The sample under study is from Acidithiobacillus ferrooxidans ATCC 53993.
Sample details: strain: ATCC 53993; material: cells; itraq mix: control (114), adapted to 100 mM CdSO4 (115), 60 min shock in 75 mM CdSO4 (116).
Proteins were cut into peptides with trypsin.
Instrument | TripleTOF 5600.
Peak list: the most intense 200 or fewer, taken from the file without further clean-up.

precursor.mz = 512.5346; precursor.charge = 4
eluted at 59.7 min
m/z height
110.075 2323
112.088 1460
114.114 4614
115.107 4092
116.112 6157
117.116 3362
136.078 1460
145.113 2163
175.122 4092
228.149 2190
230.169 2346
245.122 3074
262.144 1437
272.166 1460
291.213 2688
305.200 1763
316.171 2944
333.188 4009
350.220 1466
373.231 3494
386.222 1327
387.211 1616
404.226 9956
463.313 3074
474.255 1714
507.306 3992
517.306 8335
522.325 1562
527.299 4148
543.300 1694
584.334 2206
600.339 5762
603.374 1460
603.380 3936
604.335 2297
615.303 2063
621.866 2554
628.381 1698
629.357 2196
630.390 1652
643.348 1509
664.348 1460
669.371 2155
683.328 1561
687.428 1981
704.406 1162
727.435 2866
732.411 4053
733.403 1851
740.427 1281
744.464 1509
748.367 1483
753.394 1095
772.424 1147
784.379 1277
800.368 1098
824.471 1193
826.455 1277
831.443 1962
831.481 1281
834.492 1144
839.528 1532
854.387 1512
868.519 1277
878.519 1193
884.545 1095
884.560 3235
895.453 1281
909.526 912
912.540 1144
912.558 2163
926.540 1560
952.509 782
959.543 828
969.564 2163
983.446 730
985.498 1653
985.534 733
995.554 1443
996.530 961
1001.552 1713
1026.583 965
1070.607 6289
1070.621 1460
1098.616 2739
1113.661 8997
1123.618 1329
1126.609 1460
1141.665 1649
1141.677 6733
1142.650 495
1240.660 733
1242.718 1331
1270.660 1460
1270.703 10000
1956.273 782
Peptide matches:
1. [iTRAQ4plex]-K[iTRAQ4plex]GRNPATGAEIM[Oxidation]IAASR - confident
Calculated monoisotopic mass: 2046.1248 Da | Precursor mass error: -7.6 ppm | Cleavages seen: 11 of 16 | Protein: HU family DNA-binding protein (DN052_02410, A0A2W1K655) | Protein positions: 59-75 | Neutral mass: 2046.109 Da | Order not shown by the fragments: K1-N4, P5-A6, A15-S16
Annotated peaks: 175.122 [y1], 333.188 [y3], 404.226 [y4], 517.306 [y5], 664.348 [y6], 744.464 [b4], 912.558 [b6], 507.306 [b7^2], 1070.621 [b8], 1141.665 [b9], 1270.703 [b10], 245.122 [y2-17], 386.222 [y4-18], 727.435 [b4-17], 527.299 [b8-17^2], 884.560 [a6], 1242.718 [a10], 112.088 [immonium R-17], 114.114 [reporter ion], 115.107 [reporter ion], 116.112 [reporter ion], 117.116 [reporter ion]